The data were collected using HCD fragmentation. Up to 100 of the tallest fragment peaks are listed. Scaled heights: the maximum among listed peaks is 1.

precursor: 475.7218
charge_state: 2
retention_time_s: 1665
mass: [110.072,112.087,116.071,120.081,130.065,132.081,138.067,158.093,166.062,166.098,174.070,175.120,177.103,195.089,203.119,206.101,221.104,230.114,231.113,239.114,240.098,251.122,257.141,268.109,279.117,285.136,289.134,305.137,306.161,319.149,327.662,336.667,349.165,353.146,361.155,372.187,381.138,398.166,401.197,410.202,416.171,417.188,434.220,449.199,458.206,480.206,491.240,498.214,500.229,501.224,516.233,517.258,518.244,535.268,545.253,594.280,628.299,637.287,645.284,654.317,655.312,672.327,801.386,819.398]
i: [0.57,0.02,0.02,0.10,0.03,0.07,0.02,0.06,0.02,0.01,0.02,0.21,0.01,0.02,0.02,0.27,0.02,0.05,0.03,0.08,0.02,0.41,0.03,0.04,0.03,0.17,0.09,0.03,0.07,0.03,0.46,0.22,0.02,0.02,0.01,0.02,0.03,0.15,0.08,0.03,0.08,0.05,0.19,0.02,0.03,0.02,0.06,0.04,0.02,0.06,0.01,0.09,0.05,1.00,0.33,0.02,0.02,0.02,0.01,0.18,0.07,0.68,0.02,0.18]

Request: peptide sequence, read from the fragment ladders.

From precursor m/z 475.7218 and charge 2+, the neutral mass comes to 949.429 Da.

y-ion ladder, read starting at the C-terminus, from H2O plus a proton (19.018):
y1 175.120: +156.102 = R
y2 306.161: +131.041 = M
y3 434.220: +128.059 = Q
y4 535.268: +101.048 = T
y5 672.327: +137.059 = H
y6 819.398: +147.071 = F
Gap between the last y ion and the whole peptide (MH+): 131.04 = M

The b ions, taken from the N-terminus, build up from a proton (1.007):
b2 279.117: +278.110 = possibly D + Y, or F + M (order not shown)
b 645.284: +366.167 = an unread stretch
How far from the last b ion to MH+ minus water? 287.14 = possibly M + R, or T + W (order not shown)

Assigned peptide MFHTQMR, theoretical mass 949.426 Da.

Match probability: 99%
Assignments:
* 110.072 = H immonium
* 112.087 = R-NH3 immonium
* 120.081 = F immonium
* 158.093 = y1-NH3
* 175.120 = y1
* 221.104 = int HT-H2O
* 230.114 = int TQ
* 239.114 = int HT
* 251.122 = a2
* 257.141 = int FH-CO
* 279.117 = b2
* 285.136 = int FH
* 289.134 = y2-NH3
* 306.161 = y2
* 327.662 = y5-H2O^2
* 336.667 = y5^2
* 361.155 = int TQM
* 398.166 = b3-H2O
* 401.197 = y6-H2O^2
* 410.202 = y6^2
* 434.220 = y3
* 498.214 = int HTQM
* 517.258 = y4-H2O
* 518.244 = y4-NH3
* 535.268 = y4
* 645.284 = b5
* 654.317 = y5-H2O
* 672.327 = y5
* 801.386 = y6-H2O
* 819.398 = y6